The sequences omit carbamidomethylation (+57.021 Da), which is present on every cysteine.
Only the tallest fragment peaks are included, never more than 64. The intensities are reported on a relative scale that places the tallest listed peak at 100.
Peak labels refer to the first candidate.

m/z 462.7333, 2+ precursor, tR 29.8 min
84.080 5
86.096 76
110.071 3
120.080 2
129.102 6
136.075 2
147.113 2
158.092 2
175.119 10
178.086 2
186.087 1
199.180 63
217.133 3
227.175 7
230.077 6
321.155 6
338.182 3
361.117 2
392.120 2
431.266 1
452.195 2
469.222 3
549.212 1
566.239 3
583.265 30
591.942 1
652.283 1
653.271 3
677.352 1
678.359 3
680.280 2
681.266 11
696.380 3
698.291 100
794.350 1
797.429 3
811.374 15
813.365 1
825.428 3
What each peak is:
175.119 y1 +R
338.182 y2 +Y
469.222 y3 +M
583.265 y4 +N
698.291 y5 +D
811.374 y6 +I
227.175 b2 +LI
158.092 y1-NH3
321.155 y2-NH3
452.195 y3-NH3
566.239 y4-NH3
680.280 y5-H2O
681.266 y5-NH3
794.350 y6-NH3
199.180 a2
230.077 int(DN)
361.117 int(DNM)
86.096 immonium L/I
136.075 immonium Y
Candidate: LIDNMYR [99%]
PTMs: none | Elemental formula: C40H65N11O12S | Monoisotopic mass: 923.4535 Da | Intensity explained: 88% | Bonds covered: 6 of 6 | Residues the ladder does not order: none

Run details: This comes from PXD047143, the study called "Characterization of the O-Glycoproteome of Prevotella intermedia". In terms of species, the sample is from Prevotella intermedia ATCC 25611 = DSM 20706. Sample conditions: strain: ATCC 25611. Digestion was done with trypsin. Acquired on Orbitrap Fusion Lumos.